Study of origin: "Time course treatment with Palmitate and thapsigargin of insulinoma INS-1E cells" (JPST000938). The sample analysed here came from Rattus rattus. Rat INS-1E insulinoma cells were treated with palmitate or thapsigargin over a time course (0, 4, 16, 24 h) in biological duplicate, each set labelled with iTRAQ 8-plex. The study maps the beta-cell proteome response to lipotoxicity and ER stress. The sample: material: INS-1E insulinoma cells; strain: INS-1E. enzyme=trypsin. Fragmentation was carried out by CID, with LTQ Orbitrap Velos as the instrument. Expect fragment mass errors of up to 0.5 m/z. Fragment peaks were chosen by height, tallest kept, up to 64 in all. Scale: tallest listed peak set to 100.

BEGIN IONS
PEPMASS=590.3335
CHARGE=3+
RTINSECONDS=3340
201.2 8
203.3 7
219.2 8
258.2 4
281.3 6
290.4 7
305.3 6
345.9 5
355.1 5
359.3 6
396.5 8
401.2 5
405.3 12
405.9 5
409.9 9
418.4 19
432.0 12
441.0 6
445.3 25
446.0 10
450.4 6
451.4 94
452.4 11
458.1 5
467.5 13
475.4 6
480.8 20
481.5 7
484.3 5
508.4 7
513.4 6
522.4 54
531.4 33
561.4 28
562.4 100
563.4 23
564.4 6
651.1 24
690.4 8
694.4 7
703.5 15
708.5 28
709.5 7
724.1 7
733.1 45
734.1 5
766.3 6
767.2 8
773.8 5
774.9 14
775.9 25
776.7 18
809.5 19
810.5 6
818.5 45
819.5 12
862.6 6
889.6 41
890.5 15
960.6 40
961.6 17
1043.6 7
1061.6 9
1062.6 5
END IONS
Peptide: [iTRAQ8plex]-LGDIDAATEQK[iTRAQ8plex] (confident)
Mods: an iTRAQ 8-plex tag on the N-terminus and an iTRAQ 8-plex tag on K11; Formula: C62[13C]14H129N19[15N]2O26; Theoretical neutral mass: 1767.9828 Da; Matched intensity: 73%; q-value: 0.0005; From protein: Oxysterol-binding protein (Osbpl10, F1LWM8); Protein positions: 713-723; Neutral mass: 1767.979 Da; Residues whose order the peaks leave open: D3-I4
What each peak is: 290.4 (y2(2+)), 405.3 (y4(2+)), 409.9 (b5(2+)), 418.4 (b1), 432.0 (y5-H2O(2+)), 441.0 (y5(2+)), 445.3 (b6(2+)), 451.4 (y1), 452.4 (y1 iso1), 467.5 (y6-H2O(2+)), 475.4 (b2), 480.8 (b7(2+)), 522.4 (b8-H2O(2+)), 531.4 (b8(2+)), 561.4 (y2-H2O), 562.4 (a3), 651.1 (b10-H2O(2+)), 690.4 (y3-H2O), 703.5 (b4), 708.5 (y3), 709.5 (y3 iso1), 809.5 (y4), 810.5 (y4 iso1), 818.5 (b5), 819.5 (b5 iso1), 862.6 (y5-H2O), 889.6 (b6), 890.5 (b6 iso1), 960.6 (b7), 961.6 (b7 iso1), 1043.6 (b8-H2O), 1061.6 (b8), 1062.6 (b8 iso1)